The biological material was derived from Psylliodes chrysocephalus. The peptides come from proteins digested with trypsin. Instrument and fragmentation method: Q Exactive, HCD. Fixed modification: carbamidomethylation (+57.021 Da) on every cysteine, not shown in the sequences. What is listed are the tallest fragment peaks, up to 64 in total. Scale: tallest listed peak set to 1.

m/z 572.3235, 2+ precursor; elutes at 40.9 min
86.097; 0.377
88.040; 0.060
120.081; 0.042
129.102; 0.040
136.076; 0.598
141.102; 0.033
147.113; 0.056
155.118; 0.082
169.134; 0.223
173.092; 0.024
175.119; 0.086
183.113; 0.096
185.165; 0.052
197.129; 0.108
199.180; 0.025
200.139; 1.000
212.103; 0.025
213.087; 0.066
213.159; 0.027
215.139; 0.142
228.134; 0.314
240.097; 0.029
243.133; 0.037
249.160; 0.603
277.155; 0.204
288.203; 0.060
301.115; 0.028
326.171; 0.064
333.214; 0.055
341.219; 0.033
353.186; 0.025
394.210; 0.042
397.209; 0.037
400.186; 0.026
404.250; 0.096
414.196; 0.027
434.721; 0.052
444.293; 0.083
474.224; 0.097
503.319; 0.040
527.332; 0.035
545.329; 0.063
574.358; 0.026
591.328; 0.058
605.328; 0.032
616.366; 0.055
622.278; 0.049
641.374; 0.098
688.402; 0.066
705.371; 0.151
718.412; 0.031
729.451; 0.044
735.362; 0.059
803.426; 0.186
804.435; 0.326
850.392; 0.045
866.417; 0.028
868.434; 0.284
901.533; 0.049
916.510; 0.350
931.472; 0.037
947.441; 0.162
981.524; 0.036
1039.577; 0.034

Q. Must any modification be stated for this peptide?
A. No modifications to list.

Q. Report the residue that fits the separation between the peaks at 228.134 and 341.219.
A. The interval measures 113.085 and matches leucine or isoleucine (L/I), residue mass 113.084.

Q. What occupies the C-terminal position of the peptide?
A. Lysine, written K.

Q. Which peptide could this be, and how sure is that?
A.
1. NIIDNAVASVK: 99%

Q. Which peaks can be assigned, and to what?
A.
  147.113 y1 +K
  333.214 y3 +SV
  404.250 y4 +A
  503.319 y5 +V
  574.358 y6 +A
  688.402 y7 +N
  803.426 y8 +D
  916.510 y9 +I
  228.134 b2 +NI
  341.219 b3 +I
  129.102 y1-H2O
  200.139 a2
  301.115 int. DNA
  400.186 int. DNAV
  414.196 int. IDNA
  86.097 imm. L/I
  88.040 imm. D

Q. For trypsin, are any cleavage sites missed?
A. Missed sites: 0.

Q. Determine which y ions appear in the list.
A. y1, y3, y4, y5, y6, y7, y8 and y9.